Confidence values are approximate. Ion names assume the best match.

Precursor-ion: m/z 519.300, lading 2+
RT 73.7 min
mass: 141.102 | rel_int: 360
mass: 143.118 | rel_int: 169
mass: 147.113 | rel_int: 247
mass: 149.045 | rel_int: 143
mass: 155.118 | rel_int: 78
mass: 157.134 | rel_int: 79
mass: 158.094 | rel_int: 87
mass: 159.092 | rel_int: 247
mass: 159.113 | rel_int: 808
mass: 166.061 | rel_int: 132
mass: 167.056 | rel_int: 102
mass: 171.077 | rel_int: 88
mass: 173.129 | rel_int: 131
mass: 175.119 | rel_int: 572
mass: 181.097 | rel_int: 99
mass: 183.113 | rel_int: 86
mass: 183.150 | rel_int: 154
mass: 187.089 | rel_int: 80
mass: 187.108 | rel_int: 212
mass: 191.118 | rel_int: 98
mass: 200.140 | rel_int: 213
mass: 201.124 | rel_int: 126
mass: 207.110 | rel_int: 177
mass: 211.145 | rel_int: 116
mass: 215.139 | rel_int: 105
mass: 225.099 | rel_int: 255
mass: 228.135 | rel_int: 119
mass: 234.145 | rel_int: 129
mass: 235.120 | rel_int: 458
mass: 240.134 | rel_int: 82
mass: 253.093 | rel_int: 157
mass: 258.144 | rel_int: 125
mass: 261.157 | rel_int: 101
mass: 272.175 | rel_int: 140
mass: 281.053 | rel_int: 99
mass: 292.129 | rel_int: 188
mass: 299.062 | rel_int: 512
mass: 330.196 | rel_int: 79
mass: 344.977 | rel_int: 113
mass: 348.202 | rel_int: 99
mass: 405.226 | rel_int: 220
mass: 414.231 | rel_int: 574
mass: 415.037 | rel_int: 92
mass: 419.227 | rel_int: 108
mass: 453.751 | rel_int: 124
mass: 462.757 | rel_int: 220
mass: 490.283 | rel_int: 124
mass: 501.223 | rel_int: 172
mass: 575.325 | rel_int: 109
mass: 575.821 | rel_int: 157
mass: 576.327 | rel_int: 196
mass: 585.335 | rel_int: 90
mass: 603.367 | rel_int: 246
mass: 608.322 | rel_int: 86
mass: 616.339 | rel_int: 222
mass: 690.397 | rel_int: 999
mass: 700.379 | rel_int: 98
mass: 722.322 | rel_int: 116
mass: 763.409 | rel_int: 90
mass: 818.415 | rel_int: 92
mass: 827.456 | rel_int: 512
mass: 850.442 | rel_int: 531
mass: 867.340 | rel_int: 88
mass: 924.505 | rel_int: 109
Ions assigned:
175.119: y1
490.283: y4
603.367: y5
690.397: y6
827.456: y7
414.231: y7++
924.505: y8
462.757: y8++
211.145: b2
348.202: b3
158.094: y1-NH3
405.226: y7-H2O++
453.751: y8-H2O++
330.196: b3-H2O
183.150: a2
Rank 1: LPHSLAMIR, probability 99%
Modifications: none
Chemical formula: C46H80N14O11S
Monoisotopic mass: 1036.5852 Da
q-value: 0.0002
Protein's organism: Rattus norvegicus
Precursor neutral mass: 1036.585 Da
Order not shown by the fragments: A6-I8

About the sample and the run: The sample originates from Rattus norvegicus. Protease used: trypsin. Measured on Q Exactive (HCD).